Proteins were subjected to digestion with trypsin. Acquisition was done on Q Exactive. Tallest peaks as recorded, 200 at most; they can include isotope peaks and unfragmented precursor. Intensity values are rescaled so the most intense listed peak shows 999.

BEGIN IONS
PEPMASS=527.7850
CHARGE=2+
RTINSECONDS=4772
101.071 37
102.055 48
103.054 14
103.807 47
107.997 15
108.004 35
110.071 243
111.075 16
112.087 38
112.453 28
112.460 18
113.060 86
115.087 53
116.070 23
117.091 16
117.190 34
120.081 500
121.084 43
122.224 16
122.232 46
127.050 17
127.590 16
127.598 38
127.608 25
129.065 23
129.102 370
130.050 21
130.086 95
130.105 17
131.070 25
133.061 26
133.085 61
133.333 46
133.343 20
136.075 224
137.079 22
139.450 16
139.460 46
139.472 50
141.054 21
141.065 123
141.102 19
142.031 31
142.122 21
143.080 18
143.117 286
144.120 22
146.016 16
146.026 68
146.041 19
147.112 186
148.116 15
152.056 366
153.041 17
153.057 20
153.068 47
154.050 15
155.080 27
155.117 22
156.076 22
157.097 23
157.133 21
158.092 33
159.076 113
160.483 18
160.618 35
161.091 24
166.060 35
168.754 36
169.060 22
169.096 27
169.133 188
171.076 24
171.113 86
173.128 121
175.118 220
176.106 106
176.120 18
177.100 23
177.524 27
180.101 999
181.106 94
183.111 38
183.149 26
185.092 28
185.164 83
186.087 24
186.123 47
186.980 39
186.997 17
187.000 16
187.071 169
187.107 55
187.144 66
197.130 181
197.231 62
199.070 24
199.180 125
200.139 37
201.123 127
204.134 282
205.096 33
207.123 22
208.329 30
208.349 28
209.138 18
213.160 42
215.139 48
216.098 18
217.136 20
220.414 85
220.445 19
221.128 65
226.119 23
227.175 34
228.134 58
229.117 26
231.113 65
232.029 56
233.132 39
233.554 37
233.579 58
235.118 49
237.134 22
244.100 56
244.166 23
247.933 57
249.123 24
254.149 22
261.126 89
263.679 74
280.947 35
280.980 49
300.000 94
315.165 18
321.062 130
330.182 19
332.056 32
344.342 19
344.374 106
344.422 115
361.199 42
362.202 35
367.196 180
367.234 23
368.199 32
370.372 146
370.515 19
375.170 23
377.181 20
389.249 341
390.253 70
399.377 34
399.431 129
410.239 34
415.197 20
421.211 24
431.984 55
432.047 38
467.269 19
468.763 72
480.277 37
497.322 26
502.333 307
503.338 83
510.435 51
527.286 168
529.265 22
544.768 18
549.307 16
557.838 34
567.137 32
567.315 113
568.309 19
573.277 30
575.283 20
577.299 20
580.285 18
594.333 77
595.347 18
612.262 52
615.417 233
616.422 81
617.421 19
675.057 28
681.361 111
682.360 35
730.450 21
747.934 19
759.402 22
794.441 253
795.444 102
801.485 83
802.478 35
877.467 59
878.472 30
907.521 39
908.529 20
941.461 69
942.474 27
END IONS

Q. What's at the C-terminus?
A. Lysine, K.

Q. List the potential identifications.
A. LM(ox)LNSLYGK (confident)

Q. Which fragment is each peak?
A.
129.102,y1-H2O
204.134,y2
794.441,y7
136.075,Imm-Y
147.112,y1
197.130,b2-CH4SO
367.196,y3
567.315,y5
681.361,y6
795.444,y7 isotope
130.086,y1-NH3
261.126,b2
941.461,y8
187.107,y2-NH3
186.123,y2-H2O
233.132,a2
480.277,y4
682.360,y6 isotope
368.199,y3 isotope
137.079,Imm-Y isotope
575.283,b5
130.105,y1-H2O isotope
549.307,y5-H2O
148.116,y1 isotope

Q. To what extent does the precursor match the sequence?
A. That is an error of +2.4 ppm, since the calculated m/z is 527.7837.

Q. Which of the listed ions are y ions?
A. y1, y2, y3, y4, y5, y6, y7 and y8.

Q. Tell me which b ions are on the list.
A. b2 and b5.

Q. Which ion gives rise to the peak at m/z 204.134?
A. Ion y2 is the peak at m/z 204.134: the last 2 residues (GK), charge 1+.